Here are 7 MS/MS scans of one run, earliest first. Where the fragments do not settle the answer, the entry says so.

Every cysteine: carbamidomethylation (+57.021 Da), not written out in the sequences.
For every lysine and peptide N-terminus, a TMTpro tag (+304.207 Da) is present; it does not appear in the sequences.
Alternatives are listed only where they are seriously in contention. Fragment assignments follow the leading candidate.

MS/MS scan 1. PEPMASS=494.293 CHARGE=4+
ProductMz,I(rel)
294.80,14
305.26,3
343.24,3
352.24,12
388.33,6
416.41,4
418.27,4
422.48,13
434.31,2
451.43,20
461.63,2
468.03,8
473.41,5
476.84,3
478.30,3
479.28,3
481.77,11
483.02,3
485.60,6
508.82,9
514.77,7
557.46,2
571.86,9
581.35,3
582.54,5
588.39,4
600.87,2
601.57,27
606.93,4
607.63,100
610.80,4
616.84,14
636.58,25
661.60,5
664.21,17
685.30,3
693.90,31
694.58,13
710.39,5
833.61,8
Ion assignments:
451.43	y1
588.39	y2
294.80	y2^2
352.24	y3^2
422.48	y5^3
418.27	b1
581.35	b2
710.39	b3
571.86	b4^2
636.58	b5^2
693.90	b6^2
508.82	b7^3
434.31	y1-NH3
Possible identities:
- LYEKEDHK (99%)

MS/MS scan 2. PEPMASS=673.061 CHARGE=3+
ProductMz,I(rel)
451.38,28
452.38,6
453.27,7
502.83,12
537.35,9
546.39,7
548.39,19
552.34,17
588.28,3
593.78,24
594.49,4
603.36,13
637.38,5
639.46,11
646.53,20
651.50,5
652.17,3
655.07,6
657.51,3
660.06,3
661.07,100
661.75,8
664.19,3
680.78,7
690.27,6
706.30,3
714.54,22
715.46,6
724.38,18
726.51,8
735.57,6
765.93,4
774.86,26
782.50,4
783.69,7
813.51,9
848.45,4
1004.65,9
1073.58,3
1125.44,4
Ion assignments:
451.38	y1
552.34	y2
639.46	y3
726.51	y4
813.51	y5
735.57	b4
848.45	b5
1004.65	b7
502.83	b7^2
546.39	b8^2
646.53	b10^2
537.35	b8-H2O^2
637.38	b10-H2O^2
724.38	b12-H2O^2
452.38	y1 13C
Possible identities:
- ETSIIGVSLSSSTK (99%)

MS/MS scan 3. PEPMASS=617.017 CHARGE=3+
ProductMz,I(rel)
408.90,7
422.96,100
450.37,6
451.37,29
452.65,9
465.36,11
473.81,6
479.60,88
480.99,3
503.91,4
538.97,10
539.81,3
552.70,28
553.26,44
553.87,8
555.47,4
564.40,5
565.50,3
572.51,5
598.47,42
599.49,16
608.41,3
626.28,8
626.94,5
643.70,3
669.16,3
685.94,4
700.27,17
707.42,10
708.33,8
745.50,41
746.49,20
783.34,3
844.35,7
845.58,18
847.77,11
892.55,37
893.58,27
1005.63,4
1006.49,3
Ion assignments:
451.37	y1
598.47	y2
745.50	y3
892.55	y4
1005.63	y5
465.36	b1
707.42	b3
844.35	b4
422.96	b4^2
479.60	b5^2
553.26	b6^2
626.28	b7^2
700.27	b8^2
599.49	y2 13C
746.49	y3 13C
893.58	y4 13C
1006.49	y5 13C
Possible identities:
- CLEHLFFFK (99%)

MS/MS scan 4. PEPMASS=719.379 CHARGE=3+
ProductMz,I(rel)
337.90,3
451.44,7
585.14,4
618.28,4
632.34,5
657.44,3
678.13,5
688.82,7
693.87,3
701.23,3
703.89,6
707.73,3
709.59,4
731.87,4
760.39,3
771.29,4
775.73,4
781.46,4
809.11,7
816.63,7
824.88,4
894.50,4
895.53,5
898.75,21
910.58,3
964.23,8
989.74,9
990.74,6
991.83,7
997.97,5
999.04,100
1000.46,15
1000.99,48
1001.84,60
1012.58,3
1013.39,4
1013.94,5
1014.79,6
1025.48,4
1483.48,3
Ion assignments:
781.46	y5
894.50	y6
1025.48	y7
585.14	y13^3
337.90	b3^2
771.29	b4
731.87	b10^2
824.88	b11^2
898.75	b12^2
991.83	b13^2
657.44	b3-NH3
Possible identities:
- VNRPSSWMLSWFWR (90%)

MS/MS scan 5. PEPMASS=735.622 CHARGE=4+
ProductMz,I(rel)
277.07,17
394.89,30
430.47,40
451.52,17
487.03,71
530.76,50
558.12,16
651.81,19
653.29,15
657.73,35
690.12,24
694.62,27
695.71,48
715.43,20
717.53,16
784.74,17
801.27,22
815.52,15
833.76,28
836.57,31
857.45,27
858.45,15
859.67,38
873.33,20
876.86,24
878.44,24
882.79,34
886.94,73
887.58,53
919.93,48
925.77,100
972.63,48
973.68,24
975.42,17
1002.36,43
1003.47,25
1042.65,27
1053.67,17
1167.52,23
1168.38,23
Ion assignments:
857.45	y7
1167.52	y10
717.53	b4
859.67	b6
972.63	b7
487.03	b7^2
801.27	b13^2
836.57	b14^2
886.94	b15^2
277.07	y2-H2O
858.45	y7 13C
973.68	b7 13C
Possible identities:
- IVTVAAISQDSNPATPNVSTNMEEF (60%)

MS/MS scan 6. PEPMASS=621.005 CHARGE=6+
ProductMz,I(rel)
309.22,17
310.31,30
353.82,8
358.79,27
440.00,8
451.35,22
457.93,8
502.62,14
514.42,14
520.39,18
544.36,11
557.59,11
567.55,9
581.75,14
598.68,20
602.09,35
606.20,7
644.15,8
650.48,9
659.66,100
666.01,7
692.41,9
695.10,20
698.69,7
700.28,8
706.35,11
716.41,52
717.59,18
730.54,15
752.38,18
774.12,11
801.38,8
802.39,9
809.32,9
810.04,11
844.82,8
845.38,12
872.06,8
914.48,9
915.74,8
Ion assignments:
451.35	y1
310.31	y3^2
706.35	y4
353.82	y4^2
440.00	y6^2
567.55	y9^2
659.66	y11^2
695.10	y12^2
730.54	y13^2
520.39	b3
716.41	b5
666.01	b11^2
872.06	b15^2
915.74	b16^2
717.59	b5 13C
Possible identities:
- GASPVPESSLTADLLSVDAFAAPSPASTASPAK (90%)

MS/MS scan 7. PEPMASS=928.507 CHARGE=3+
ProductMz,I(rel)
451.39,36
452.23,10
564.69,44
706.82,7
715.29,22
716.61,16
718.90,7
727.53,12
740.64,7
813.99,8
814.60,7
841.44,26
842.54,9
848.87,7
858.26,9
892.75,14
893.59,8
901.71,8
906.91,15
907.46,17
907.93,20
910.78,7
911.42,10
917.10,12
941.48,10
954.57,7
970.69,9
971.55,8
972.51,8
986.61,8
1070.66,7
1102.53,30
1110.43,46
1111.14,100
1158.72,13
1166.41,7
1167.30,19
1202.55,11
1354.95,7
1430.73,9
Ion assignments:
451.39	y1
564.69	y2
727.53	y3
841.44	y4
954.57	y5
1354.95	y9
941.48	b5
1202.55	b7
715.29	b9^2
858.26	b12^2
1167.30	b17^2
1070.66	b6-H2O
1110.43	y16^2 or b16^2
452.23	y1 13C
842.54	y4 13C
Possible identities:
- LFTFQFNNLGNNDINYIK (99%)

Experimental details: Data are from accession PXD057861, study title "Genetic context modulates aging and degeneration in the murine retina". Species sampled: Mus musculus. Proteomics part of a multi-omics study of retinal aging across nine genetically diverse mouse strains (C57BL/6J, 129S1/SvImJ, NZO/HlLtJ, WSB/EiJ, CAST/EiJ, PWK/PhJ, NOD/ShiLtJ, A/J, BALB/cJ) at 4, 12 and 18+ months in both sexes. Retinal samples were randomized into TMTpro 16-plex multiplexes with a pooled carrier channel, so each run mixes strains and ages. Digestion protease: trypsin. The mass spectrometer used was Orbitrap Eclipse, with CID as the fragmentation method. Expect fragment mass errors of up to 0.5 m/z.